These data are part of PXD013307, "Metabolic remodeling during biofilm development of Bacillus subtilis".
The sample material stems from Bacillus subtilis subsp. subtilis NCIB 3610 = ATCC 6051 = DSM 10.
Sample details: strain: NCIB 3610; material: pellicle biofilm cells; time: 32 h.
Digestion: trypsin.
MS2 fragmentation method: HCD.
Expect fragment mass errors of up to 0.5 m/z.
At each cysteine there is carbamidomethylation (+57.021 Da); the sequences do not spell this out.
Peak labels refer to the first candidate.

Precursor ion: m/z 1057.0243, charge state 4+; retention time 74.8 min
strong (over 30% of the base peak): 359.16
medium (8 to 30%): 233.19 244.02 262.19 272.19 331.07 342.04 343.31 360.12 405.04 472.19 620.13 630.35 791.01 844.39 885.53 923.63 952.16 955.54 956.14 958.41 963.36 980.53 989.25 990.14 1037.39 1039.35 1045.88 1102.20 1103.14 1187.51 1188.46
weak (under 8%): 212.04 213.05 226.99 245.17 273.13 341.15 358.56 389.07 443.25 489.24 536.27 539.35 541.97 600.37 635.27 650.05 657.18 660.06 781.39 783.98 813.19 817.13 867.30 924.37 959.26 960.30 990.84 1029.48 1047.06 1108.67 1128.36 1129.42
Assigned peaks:
m/z 359.16: y3
m/z 360.12: y3 iso1
m/z 1045.88: b18 2+
m/z 989.25: b17 2+
m/z 262.19: y2
m/z 923.63: b16 2+
m/z 958.41: y8
m/z 1102.20: b19 2+
m/z 244.02: y2-H2O
m/z 472.19: y4
m/z 955.54: y17 2+
m/z 844.39: y7
m/z 342.04: y3-NH3
m/z 1128.36: y10
m/z 635.27: b6-NH3
m/z 539.35: b5
m/z 341.15: y3-H2O
m/z 1129.42: y10 iso1
m/z 536.27: y9 2+
m/z 781.39: b7
m/z 959.26: y8 iso1
Candidates:
#1 IPQSLIEEFEKTEEDGMILIPGGFFEFGLNENEIPDK - 0.90
Calculated mass: 4224.0501 Da; Error: +4.3 ppm; Intensity explained: 45%; Cleavages seen: 14 of 36; Protein's organism: Bacillus subtilis; Measured neutral mass: 4224.068 Da